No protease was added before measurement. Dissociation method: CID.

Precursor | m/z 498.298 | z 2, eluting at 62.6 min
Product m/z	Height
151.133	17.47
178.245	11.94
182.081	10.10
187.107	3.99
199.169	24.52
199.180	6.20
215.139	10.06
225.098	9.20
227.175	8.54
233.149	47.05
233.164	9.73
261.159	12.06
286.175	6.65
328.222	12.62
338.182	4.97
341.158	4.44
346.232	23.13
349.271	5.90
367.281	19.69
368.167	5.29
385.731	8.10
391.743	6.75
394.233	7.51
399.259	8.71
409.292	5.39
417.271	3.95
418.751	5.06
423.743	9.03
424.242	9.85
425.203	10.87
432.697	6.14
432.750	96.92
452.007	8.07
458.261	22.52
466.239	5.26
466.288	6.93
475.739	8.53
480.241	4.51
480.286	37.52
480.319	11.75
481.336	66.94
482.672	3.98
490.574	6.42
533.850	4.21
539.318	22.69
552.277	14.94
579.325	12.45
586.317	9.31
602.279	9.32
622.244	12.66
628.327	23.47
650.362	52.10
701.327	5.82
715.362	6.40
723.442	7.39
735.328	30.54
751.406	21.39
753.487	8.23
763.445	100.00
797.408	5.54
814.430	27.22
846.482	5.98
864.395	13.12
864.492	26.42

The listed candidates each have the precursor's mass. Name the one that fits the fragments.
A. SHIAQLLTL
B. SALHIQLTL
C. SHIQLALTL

Choice C, SHIQLALTL. The number of matched b and y ions is 8 for A, 6 for B and 11 for C.

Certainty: very strong, 99%
What each peak is:
233.149 → y_2
346.232 → y_3
417.271 → y_4
225.098 → b_2
338.182 → b_3
466.239 → b_4
579.325 → b_5
650.362 → b_6
763.445 → b_7
864.492 → b_8
432.750 → b_8++
215.139 → y_2-H2O
328.222 → y_3-H2O
399.259 → y_4-H2O
753.487 → y_7-H2O
846.482 → b_8-H2O
423.743 → b_8-H2O++
286.175 → int(ALT)
424.242 → b_8-H2O++ M+1